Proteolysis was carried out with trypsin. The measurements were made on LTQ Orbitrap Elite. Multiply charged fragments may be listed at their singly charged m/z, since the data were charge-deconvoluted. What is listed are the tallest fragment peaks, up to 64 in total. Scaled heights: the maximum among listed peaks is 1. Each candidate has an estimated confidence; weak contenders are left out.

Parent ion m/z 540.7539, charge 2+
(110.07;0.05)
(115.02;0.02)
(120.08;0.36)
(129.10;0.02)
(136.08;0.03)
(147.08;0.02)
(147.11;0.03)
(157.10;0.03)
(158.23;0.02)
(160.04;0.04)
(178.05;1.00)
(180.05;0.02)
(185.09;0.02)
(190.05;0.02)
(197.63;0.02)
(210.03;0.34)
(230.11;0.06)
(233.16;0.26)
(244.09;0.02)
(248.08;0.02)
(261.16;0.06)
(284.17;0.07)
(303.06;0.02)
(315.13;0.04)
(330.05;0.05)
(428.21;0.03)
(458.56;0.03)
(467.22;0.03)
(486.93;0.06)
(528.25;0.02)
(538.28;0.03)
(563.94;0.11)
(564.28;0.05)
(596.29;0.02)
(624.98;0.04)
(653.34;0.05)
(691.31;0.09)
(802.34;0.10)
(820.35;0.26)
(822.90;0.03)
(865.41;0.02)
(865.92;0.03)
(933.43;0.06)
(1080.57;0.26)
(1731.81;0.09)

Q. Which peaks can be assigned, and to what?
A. 147.11: y1 +K | 284.17: y2 +H | 528.25: y4 +ED | 691.31: y5 +Y | 820.35: y6 +E | 933.43: y7 +L | 467.22: y7(2+) | 261.16: b2 +FL | 129.10: y1-H2O | 802.34: y6-H2O | 233.16: a2 | 110.07: Imm-H | 120.08: Imm-F | 136.08: Imm-Y

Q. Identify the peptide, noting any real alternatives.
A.
1) FLEYEDHK | 99%

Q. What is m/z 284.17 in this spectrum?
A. The ion y2 accounts for m/z 284.17: the last 2 residues (HK), charge 1+.

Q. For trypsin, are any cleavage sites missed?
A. No site was missed.